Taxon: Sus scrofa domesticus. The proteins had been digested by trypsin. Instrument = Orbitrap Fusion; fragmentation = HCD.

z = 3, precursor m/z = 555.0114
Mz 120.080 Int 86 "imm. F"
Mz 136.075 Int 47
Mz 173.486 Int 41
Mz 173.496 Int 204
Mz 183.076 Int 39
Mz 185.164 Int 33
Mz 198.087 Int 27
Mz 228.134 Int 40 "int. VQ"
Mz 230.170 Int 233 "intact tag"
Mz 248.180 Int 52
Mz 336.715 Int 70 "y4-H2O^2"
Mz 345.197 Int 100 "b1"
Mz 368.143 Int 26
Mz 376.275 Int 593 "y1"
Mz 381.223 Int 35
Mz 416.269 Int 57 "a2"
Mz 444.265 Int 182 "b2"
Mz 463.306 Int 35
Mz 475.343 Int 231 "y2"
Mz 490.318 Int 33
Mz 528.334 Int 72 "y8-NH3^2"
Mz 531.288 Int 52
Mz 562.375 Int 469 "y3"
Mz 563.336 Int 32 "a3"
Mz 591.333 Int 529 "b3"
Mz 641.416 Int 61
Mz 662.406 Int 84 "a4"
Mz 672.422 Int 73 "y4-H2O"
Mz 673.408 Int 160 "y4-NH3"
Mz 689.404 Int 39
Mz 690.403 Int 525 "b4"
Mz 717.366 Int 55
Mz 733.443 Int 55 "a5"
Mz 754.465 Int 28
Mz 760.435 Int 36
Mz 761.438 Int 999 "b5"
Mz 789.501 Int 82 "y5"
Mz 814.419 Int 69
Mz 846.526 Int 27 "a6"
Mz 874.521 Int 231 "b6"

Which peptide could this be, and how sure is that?
(tmt)-DVFVAIVQSVK(tmt)
How sure: 99%

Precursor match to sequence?
Referenced to the computed m/z of 555.0113, the error is +0.1 ppm.

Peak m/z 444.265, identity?
The peak at m/z 444.265 comes from b2, that is, the first 2 residues (DV), charge 1+.

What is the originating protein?
Annexin (A0A8D0RSK3), residues 591 to 601; it is shared, with other genes numbering 32.